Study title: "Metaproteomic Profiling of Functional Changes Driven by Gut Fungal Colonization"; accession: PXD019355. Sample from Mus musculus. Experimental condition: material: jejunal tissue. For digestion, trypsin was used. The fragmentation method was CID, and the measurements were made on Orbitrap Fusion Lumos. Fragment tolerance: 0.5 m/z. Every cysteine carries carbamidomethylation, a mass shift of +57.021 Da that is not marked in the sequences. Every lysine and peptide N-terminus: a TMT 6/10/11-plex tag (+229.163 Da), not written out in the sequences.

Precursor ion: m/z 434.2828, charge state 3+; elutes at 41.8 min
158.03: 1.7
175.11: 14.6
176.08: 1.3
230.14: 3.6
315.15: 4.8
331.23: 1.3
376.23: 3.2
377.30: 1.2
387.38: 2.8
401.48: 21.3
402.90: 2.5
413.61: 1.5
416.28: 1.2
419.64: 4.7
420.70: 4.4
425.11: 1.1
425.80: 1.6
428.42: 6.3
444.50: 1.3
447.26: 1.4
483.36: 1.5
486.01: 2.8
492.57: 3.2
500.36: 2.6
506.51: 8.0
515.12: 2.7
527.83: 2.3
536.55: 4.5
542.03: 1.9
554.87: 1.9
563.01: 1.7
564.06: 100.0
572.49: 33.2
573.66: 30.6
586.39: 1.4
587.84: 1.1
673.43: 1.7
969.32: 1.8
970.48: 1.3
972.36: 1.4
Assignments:
175.11	y1 +R
500.36	y4 +PLD
486.01	y6++ +IK
401.48	b3++ +TIK
506.51	b5++ +PL
564.06	b6++ +D
428.42	prec-H2O+++
Proposed peptides:
#1 TIKPLDR, 0.99
Mods: only the fixed ones
Formula: C53[13C]8H107N13[15N]2O15
Calculated mass: 1299.8280 Da
Bonds covered: 4 of 6
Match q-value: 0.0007
Precursor neutral mass: 1299.827 Da
Residues the ladder does not order: I2-K3, P4-L5